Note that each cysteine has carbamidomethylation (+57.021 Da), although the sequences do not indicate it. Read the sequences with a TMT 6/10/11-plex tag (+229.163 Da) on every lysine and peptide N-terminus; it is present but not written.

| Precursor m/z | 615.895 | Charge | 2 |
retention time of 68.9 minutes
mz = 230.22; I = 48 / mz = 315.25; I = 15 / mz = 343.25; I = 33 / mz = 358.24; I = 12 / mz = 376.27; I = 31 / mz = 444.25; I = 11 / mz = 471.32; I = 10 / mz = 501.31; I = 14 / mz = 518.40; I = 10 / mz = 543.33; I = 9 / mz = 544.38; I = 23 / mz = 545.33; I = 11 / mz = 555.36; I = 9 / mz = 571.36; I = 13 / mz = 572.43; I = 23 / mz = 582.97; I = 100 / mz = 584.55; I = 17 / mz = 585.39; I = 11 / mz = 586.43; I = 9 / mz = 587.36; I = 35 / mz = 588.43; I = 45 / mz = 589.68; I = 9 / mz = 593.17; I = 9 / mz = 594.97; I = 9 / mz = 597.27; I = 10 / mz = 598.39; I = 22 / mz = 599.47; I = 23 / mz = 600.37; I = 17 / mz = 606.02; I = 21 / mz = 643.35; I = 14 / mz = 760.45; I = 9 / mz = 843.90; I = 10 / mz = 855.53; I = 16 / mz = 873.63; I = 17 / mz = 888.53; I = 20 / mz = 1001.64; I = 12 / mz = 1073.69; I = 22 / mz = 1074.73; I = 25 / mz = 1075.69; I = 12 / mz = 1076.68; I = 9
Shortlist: {"QLGDVLK": 0.95}
Modifications: only the fixed ones
Monoisotopic mass: 1229.7749 Da
Precursor neutral mass: 1229.775 Da
Residues whose order the peaks leave open: G3-D4, V5-L6
Explained peaks: y4-H2O++ = 343.25, b1 = 358.24, y1 = 376.27, b2 = 471.32, y3-NH3 = 571.36, y3 = 588.43, b4 = 643.35, y5 = 760.45, b6 = 855.53, y6 = 873.63

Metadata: The sample is from Synechococcus elongatus PCC 7942 = FACHB-805. Sample conditions: strain: PCC 7942; time: dusk; extract: insoluble pellet fraction. Proteins were cut into peptides with trypsin. Note that the data were acquired on Orbitrap Fusion Lumos with CID fragmentation. Low-resolution MS/MS; allow 0.5 m/z on fragment masses.